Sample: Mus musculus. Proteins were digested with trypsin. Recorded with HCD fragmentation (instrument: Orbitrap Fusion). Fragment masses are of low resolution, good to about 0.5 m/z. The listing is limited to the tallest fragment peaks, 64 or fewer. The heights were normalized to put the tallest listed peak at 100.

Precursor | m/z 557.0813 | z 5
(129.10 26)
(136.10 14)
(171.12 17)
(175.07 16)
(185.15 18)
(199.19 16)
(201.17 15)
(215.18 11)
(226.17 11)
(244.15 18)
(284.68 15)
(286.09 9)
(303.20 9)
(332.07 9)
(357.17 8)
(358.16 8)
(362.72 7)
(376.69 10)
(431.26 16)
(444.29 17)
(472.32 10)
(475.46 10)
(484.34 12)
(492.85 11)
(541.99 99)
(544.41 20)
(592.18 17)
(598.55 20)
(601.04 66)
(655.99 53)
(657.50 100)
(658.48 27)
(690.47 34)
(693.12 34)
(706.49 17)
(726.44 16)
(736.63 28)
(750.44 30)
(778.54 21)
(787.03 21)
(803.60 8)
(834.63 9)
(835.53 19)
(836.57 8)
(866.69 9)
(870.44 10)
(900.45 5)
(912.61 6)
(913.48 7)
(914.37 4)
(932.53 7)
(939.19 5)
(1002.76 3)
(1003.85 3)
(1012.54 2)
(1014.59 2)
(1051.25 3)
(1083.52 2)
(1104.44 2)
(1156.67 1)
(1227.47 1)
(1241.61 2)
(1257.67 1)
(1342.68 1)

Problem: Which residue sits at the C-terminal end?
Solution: R, arginine.

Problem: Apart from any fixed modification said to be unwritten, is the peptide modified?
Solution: No, none to report.

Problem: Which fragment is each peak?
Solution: 657.50 [y10++], 541.99 [b9++], 601.04 [y9++], 655.99 [b11++], 693.12 [y11++], 690.47 [b12-H2O++], 736.63 [y12++], 598.55 [b10++], 544.41 [y8++], 431.26 [y3], 175.07 [y1], 484.34 [b8++], 376.69 [b6++], 303.20 [y2], 286.09 [y2-NH3], 357.17 [a3], 913.48 [y7-H2O]

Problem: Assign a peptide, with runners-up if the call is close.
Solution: {"LRDTEHSQDLDSALLRLEEEQQR": "firm, 99%"}

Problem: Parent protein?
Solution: Rootletin (Crocc, Q8CJ40), residues 208 to 230.

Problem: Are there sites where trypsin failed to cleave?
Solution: The missed-cleavage count is 2, with no cut after R2 and R16.

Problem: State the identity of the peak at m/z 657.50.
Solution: The signal at m/z 657.50 is annotated y10++: the last 10 residues (LLRLEEEQQR), charge 2+.

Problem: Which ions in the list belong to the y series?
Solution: y1, y2, y3, y8, y9, y10, y11 and y12.